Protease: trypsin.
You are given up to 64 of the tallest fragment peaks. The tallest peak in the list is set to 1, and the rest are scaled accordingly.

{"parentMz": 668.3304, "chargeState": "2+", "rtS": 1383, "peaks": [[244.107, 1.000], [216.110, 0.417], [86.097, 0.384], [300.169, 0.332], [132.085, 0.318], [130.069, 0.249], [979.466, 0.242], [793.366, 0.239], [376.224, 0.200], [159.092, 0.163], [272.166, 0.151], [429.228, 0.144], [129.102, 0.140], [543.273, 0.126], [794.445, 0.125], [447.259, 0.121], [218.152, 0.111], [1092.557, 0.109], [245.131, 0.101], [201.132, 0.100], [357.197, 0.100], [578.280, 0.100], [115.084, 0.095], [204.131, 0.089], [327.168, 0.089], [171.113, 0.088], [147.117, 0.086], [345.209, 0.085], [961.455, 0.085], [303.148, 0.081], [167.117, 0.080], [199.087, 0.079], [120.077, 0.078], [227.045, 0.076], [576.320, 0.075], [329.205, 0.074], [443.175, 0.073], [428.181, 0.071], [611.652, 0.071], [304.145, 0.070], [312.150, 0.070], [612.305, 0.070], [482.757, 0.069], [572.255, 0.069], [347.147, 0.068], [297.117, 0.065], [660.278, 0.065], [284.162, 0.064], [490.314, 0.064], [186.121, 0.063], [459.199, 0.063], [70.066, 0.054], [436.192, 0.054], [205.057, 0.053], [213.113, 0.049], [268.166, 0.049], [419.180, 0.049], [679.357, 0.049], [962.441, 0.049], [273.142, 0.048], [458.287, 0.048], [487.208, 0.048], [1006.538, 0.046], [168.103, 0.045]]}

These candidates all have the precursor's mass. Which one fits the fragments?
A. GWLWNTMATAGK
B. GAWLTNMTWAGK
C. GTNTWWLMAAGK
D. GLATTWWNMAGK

It's A: GWLWNTMATAGK.

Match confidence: confident
Marked peaks:
- Imm-L/I, 86.097
- y1-H2O, 129.102
- y1, 147.117
- Imm-W, 159.092
- y2-H2O, 186.121
- y2, 204.131
- a2, 216.110
- b2, 244.107
- internal WL, 300.169
- a3, 329.205
- b3, 357.197
- y4, 376.224
- y5, 447.259
- b4, 543.273
- y6, 578.280
- y7, 679.357
- y8, 793.366
- y9-H2O, 961.455
- y9-NH3, 962.441
- y9, 979.466
- y10, 1092.557